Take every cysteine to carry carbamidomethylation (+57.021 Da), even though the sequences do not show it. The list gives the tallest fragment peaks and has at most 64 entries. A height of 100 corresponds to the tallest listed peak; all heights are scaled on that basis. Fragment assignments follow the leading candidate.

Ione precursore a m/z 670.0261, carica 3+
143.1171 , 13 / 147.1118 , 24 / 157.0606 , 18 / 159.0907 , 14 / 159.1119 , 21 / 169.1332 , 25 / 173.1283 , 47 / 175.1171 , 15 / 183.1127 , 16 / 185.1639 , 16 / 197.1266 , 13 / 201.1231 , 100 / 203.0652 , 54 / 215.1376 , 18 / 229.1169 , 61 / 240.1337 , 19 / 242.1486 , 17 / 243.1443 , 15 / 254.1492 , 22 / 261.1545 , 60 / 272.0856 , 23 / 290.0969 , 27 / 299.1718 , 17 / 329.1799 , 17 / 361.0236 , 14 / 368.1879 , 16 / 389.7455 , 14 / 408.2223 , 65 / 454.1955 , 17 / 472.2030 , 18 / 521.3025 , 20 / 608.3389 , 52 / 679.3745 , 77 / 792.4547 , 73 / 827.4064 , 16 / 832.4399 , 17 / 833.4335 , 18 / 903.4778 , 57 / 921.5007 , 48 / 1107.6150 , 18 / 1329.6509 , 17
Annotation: y1 (147.11), int. SL-CO (173.13), int. SL-H2O (183.11), int. SL (201.12), b2 (203.07), int. VE (229.12), int. IQ (242.15), y2-H2O (243.14), y2 (261.15), b3-H2O (272.09), b3 (290.10), int. IQG (299.17), int. SIQ (329.18), y3 (408.22), b5-H2O (472.20), y4 (521.30), y5 (608.34), y6 (679.37), y7 (792.45), y8 (921.50)
Assignment: SDSLSIQGISVEIASLFNK
Estimated confidence: 99%
Lower-ranked matches: none close
Modified residues: none; Share of listed intensity explained: 68%; Bond coverage: 10 of 18; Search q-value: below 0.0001; Source protein: Phenylalanine--tRNA ligase beta subunit, chloroplastic (pheT, A0T0H4); Position in protein: 58-76; Taxon: Phaeodactylum tricornutum; Precursor neutral mass: 2007.056 Da; Stretches of unproven order: S1-D2, L4-V11

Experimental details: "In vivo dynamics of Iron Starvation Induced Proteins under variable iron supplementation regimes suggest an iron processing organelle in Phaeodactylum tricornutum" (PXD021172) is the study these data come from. Material from Phaeodactylum tricornutum was analysed. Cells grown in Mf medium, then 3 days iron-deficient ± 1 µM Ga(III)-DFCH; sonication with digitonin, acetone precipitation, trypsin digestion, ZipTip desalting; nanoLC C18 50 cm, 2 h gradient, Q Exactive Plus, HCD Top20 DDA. The sample: material: cells. The proteins were cleaved with trypsin. Data were collected on Q Exactive Plus.